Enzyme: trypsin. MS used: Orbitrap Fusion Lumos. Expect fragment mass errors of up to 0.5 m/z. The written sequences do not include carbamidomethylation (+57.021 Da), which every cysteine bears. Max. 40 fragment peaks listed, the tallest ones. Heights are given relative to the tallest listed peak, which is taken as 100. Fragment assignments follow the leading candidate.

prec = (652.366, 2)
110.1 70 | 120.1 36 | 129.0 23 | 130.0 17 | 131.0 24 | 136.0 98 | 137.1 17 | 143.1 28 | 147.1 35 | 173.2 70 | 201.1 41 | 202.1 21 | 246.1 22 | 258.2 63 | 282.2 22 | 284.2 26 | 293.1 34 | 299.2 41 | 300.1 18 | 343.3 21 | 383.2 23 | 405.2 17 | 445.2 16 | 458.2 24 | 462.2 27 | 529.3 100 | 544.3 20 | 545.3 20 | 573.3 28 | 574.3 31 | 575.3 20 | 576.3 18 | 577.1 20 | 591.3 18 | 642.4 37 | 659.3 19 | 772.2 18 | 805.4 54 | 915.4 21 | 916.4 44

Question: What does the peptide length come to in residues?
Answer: 12 residues long.

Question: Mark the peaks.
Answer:
147.1	y1
246.1	y2
529.3	y5
642.4	y6
805.4	y7
201.1	b2
258.2	b3
129.0	y1-H2O
299.2	y3-H2O
915.4	y8-H2O
458.2	y8-H2O 2+
173.2	a2
343.3	a4
136.0	Imm-Y

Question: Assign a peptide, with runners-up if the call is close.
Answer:
1. SLGLQYLPDAVK | confident, 99%

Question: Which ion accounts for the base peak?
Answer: The identity of the m/z 529.3 peak is y5: the last 5 residues (PDAVK), charge 1+.

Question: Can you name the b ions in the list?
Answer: b2 and b3.

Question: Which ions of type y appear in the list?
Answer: y1, y2, y5, y6 and y7.

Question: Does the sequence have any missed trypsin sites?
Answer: No missed sites.